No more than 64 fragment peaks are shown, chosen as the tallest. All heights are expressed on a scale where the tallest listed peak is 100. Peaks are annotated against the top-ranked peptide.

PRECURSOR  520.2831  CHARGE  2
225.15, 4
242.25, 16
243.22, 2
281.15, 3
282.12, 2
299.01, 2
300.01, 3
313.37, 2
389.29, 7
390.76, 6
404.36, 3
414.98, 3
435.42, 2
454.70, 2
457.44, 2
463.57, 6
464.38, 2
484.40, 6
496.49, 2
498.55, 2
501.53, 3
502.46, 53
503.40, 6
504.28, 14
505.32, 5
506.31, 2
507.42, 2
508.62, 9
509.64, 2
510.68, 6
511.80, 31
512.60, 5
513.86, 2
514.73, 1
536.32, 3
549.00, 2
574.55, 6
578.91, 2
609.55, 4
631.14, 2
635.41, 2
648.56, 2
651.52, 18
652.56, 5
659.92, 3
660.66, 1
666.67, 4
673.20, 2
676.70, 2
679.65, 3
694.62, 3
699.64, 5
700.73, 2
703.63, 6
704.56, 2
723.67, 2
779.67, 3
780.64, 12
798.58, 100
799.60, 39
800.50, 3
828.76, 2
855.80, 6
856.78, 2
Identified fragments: b2-NH3 225.15 | b2 242.25 | y4 504.28 | y4 iso1 505.32 | b4 536.32 | y5 or b5 651.52 | y6-H2O 780.64 | y6 798.58 | y6 iso1 799.60
Best match: LQFFDITR (confidence 99%)
Theoretical neutral mass: 1038.5498 Da; Precursor error: +1.7 ppm; Intensity explained: 45%; Stretches of unproven order: L1-Q2, D5-R8

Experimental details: The sample was prepared from Selaginella moellendorffii. Conditions of this sample: run type: fraction series; material: green tissue; extract: native protein extract, size exclusion chromatography; fraction: SEC fraction 20. Digestion of the proteins employed trypsin. Analysis was carried out on Orbitrap Fusion Lumos. Fragment tolerance: 0.5 m/z.